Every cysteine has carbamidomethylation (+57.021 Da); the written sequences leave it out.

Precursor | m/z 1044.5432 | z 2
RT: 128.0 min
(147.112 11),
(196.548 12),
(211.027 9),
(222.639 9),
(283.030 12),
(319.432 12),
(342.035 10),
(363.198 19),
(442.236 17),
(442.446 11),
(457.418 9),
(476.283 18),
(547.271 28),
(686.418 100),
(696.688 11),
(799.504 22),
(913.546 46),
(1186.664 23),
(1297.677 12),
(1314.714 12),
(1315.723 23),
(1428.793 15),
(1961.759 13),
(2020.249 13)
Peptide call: SSVSGDQLQCLNIPILSTR
Match probability: 90%
Mods: only the fixed ones
Precursor error: +1.8 ppm
Cleavage: one end was not made by the enzyme
Order taken from the database: S1-L8, C10-L11, P14-I15, S17-R19
Marked peaks:
(147.112 11) = ?,
(196.548 12) = ?,
(211.027 9) = ?,
(222.639 9) = ?,
(283.030 12) = ?,
(319.432 12) = ?,
(342.035 10) = ?,
(363.198 19) = y3,
(442.236 17) = ?,
(442.446 11) = ?,
(457.418 9) = ?,
(476.283 18) = y4,
(547.271 28) = ?,
(686.418 100) = y6,
(696.688 11) = ?,
(799.504 22) = y7,
(913.546 46) = y8,
(1186.664 23) = y10,
(1297.677 12) = ?,
(1314.714 12) = y11,
(1315.723 23) = ?,
(1428.793 15) = ?,
(1961.759 13) = ?,
(2020.249 13) = ?

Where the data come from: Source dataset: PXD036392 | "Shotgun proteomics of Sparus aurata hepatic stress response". The sample material stems from Sparus aurata. The sample: material: liver; trial: net handling; time: 45 days. Digestion was done with trypsin. MS used: Q Exactive.